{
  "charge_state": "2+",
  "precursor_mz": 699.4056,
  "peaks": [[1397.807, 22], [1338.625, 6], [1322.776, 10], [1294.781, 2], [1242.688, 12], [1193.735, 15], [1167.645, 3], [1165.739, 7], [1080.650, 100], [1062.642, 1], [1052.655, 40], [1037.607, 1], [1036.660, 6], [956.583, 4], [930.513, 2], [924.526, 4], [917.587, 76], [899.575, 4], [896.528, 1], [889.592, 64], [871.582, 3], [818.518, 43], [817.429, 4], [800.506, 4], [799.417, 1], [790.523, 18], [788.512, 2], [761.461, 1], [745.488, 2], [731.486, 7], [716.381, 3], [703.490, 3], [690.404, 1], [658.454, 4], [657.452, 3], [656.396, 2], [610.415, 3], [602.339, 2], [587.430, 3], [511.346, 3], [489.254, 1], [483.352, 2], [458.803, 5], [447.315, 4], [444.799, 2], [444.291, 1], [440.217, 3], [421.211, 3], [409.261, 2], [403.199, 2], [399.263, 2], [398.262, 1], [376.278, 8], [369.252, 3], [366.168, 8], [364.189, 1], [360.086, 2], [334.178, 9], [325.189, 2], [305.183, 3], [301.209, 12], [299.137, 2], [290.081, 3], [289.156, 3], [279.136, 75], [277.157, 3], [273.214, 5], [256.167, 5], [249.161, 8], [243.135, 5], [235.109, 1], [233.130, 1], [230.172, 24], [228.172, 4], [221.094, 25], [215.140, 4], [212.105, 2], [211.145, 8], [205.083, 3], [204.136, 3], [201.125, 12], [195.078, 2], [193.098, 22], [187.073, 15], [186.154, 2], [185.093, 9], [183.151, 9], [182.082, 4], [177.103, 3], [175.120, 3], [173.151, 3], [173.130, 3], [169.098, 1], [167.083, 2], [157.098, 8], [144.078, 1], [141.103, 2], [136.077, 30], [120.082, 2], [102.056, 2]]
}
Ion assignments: y2 +EG at 205.083; b1 +(+229.16)-K(+229.16) at 587.430; b3 +GS at 731.486; b4 +S at 818.518; b5 +V at 917.587; b6 +Y at 1080.650; b7 +I at 1193.735; b8 +E at 1322.776; y2-18 at 187.073; b4-18 at 800.506; b5-18 at 899.575; b6-18 at 1062.642; a3 at 703.490; a4 at 790.523; a5 at 889.592; a6 at 1052.655; a7 at 1165.739; a8 at 1294.781; parent-18(2+) at 690.404; parent at 1397.807; E immonium at 102.056; Y immonium at 136.077; tag ion at 230.172
First choice: (+229.16)-K(+229.16)GSSVYIEG (prob. 99%)
Modified residues: a TMT 6/10/11-plex tag on the N-terminus and a TMT 6/10/11-plex tag on K1; Monoisotopic mass: 1396.7968 Da; Explained intensity: 56%; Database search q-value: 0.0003; Organism: Cupriavidus necator; Observed mass: 1396.797 Da

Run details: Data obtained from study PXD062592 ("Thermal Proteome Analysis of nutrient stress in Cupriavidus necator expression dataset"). Species: Cupriavidus necator H16. Recorded for this sample: strain: H16; material: cells. Enzyme used for proteolysis: trypsin. The data come from Q Exactive. The software merged each recognised isotope cluster into one peak at charge 1.